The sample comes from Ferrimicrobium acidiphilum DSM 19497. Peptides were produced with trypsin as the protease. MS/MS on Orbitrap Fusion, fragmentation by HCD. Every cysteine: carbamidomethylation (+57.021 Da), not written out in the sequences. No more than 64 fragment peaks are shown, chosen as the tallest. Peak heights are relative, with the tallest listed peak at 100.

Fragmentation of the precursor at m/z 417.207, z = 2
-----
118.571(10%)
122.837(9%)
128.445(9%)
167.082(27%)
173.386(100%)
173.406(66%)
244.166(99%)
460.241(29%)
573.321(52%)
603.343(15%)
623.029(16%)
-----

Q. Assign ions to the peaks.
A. 244.166 y2 +PK | 460.241 y4 +TD | 573.321 y5 +L

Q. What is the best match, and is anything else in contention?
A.
* EMLTDPK (prob. 0.99)